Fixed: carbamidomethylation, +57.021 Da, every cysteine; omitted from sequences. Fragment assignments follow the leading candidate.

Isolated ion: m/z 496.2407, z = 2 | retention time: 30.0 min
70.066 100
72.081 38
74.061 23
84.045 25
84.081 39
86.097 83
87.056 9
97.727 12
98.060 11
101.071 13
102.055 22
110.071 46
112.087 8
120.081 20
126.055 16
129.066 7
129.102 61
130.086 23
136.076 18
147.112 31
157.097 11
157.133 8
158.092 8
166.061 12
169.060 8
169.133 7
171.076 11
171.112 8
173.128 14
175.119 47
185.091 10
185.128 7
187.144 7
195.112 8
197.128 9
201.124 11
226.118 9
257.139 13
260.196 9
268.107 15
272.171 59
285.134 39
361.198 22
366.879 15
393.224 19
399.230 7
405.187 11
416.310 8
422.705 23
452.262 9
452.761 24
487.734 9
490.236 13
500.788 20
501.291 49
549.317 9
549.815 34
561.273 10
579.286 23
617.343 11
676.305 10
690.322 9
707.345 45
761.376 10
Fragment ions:
175.119	y1
393.224	y3
579.286	y5
707.345	y6
422.705	y7^2+
285.134	b2
158.092	y1-NH3
490.236	y4-H2O
561.273	y5-H2O
690.322	y6-NH3
257.139	a2
84.045	immonium Q-NH3
101.071	immonium Q
110.071	immonium H
112.087	immonium R-NH3
120.081	immonium F
Putative peptide: FHQADAFR
Confidence in the match: 0.99
Formula: C45H62N14O12
Monoisotopic mass: 990.4672 Da
Mass error: -0.3 ppm
Intensity explained: 27%
Backbone bonds with an ion: 5 of 7
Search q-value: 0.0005
Residues the ladder does not order: A4-D5, A6-F7

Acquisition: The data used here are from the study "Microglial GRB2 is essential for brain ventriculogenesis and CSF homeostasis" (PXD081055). Origin (species): Mus musculus. Recorded for this sample: material: whole brain; genotype: microglia-specific Grb2 knockout (Cx3cr1-Cre Grb2 fl/fl); health: hydrocephalus. Enzyme used for proteolysis: trypsin. Peptides were fragmented with HCD and the spectra were recorded on Q Exactive Plus.